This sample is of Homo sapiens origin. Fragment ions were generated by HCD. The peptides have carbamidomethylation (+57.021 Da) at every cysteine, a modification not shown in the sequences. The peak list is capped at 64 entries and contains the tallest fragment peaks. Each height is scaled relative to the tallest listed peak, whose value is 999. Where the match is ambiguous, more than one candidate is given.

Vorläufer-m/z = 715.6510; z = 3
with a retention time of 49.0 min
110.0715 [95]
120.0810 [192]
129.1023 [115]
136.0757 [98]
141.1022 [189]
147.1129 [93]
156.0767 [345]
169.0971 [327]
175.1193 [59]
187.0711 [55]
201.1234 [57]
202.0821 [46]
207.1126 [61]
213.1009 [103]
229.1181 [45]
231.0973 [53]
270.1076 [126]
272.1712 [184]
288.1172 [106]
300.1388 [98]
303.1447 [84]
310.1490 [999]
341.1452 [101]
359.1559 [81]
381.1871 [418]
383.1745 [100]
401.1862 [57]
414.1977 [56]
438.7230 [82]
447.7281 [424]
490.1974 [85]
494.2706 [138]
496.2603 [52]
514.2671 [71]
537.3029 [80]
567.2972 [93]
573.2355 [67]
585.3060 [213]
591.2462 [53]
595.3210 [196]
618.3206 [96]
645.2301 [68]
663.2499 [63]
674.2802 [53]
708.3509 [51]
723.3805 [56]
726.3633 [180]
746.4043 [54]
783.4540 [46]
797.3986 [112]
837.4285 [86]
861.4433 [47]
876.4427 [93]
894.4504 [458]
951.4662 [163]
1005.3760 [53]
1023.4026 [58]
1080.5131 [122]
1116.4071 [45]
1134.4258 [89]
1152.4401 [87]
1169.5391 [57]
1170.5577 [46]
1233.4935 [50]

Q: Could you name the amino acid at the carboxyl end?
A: Residue: histidine (H).

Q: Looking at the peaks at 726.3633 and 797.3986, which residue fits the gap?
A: gap=71.0353; residue=alanine (A); residue mass=71.0371

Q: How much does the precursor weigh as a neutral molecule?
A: 2143.931 Da, obtained as 3 × (m/z − 1.00728).

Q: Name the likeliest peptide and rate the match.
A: ADTAMTTDDTEVPAMTLAPGH - secure

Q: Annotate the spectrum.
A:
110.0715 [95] [imm H]
120.0810 [192] [?]
129.1023 [115] [?]
136.0757 [98] [?]
141.1022 [189] [int PA-CO]
147.1129 [93] [?]
156.0767 [345] [y1]
169.0971 [327] [int PA]
175.1193 [59] [?]
187.0711 [55] [b2]
201.1234 [57] [int EV-CO]
202.0821 [46] [?]
207.1126 [61] [?]
213.1009 [103] [y2]
229.1181 [45] [int EV]
231.0973 [53] [int TE]
270.1076 [126] [b3-H2O]
272.1712 [184] [?]
288.1172 [106] [b3]
300.1388 [98] [int PAM]
303.1447 [84] [?]
310.1490 [999] [y3]
341.1452 [101] [b4-H2O]
359.1559 [81] [b4]
381.1871 [418] [y4]
383.1745 [100] [?]
401.1862 [57] [int PAMT]
414.1977 [56] [?]
438.7230 [82] [y9-H2O++]
447.7281 [424] [y9++]
490.1974 [85] [b5]
494.2706 [138] [y5]
496.2603 [52] [?]
514.2671 [71] [int PAMTL]
537.3029 [80] [?]
567.2972 [93] [?]
573.2355 [67] [b6-H2O]
585.3060 [213] [int PAMTLA]
591.2462 [53] [b6]
595.3210 [196] [y6]
618.3206 [96] [?]
645.2301 [68] [?]
663.2499 [63] [?]
674.2802 [53] [b7-H2O]
708.3509 [51] [y7-H2O]
723.3805 [56] [?]
726.3633 [180] [y7]
746.4043 [54] [?]
783.4540 [46] [?]
797.3986 [112] [y8]
837.4285 [86] [?]
861.4433 [47] [?]
876.4427 [93] [y9-H2O]
894.4504 [458] [y9]
951.4662 [163] [?]
1005.3760 [53] [b10-H2O]
1023.4026 [58] [b10]
1080.5131 [122] [?]
1116.4071 [45] [?]
1134.4258 [89] [b11-H2O]
1152.4401 [87] [b11]
1169.5391 [57] [?]
1170.5577 [46] [?]
1233.4935 [50] [b12-H2O]

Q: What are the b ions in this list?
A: b2, b3, b4, b5, b6, b10 and b11.

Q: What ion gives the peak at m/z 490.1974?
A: m/z: 490.1974 | Ion: b5 | Description: the first 5 residues (ADTAM), charge 1+

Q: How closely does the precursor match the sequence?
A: The calculated m/z equals 715.6540; accordingly, the error equals -4.2 ppm.

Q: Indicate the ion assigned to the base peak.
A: m/z 310.1490 corresponds to y3, i.e. the last 3 residues (PGH), charge 1+.